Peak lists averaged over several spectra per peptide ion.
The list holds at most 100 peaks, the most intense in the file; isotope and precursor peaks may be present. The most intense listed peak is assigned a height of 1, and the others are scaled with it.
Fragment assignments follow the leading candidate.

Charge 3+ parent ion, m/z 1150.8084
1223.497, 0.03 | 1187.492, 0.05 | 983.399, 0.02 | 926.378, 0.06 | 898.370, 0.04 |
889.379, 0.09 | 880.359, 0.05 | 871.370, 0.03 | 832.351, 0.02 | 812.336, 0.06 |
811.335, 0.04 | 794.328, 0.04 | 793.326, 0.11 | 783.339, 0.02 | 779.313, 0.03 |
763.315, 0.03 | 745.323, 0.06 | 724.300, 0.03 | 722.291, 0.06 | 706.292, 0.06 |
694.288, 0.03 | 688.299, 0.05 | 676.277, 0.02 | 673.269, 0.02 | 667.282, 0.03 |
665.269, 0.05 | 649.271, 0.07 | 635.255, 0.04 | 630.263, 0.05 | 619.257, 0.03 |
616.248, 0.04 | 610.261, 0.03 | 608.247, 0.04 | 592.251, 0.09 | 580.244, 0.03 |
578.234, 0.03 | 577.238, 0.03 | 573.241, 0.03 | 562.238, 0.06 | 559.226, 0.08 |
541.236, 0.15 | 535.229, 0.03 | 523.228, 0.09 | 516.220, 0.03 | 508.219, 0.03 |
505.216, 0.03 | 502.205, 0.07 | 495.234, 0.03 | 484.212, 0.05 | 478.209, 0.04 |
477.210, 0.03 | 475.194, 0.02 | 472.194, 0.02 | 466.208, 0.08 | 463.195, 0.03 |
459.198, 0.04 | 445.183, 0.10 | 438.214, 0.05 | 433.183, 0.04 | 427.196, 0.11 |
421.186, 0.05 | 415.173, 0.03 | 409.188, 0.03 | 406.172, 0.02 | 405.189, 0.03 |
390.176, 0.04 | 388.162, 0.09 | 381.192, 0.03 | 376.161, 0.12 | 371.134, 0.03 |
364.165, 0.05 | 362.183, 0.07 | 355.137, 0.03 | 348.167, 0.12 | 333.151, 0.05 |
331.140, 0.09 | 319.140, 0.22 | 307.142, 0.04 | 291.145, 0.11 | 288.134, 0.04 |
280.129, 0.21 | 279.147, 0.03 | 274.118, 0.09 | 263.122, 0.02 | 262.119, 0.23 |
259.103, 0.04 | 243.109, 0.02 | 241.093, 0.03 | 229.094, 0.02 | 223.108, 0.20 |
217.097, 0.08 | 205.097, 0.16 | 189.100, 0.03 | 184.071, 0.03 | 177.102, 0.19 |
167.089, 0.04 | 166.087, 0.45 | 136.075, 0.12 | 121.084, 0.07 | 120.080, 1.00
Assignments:
166.087,y(1)
223.108,y(2)
280.129,y(3)
427.196,y(4)
484.212,y(5)
541.236,y(6)
688.299,y(7)
745.323,y(8)
832.351,y(9)
889.379,y(10)
1223.497,y(14)
205.097,b(2)
262.119,b(3)
319.140,b(4)
390.176,b(5)
477.210,b(6)
811.335,b(10)
898.370,b(11)
409.188,y(4)-H2O
871.370,y(10)-H2O
459.198,b(6)-H2O
516.220,b(7)-H2O
573.241,b(8)-H2O
630.263,b(9)-H2O
793.326,b(10)-H2O
880.359,b(11)-H2O
177.102,a(2)
291.145,a(4)
362.183,a(5)
783.339,a(10)
259.103,int. SGGG
333.151,int. FGGA
120.080,Imm-F
136.075,Imm-Y
121.084,Imm-F iso1
167.089,y(1) iso1
263.122,b(3) iso1
794.328,b(10)-H2O iso1
What it could be: {"GFGGASGGGYSSSGGFGGGFGGGSGGGFGGGYGSGFGGFGGF": "good"}
PTMs: none
Elemental formula: C154H196N42O51
Explained intensity: 60%
Bond coverage: 18 of 41
Residues the ladder does not order: G1-F2, G7-Y10, S12-F28, G29-Y32

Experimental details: Taxon: Homo sapiens. Dissociation method: HCD.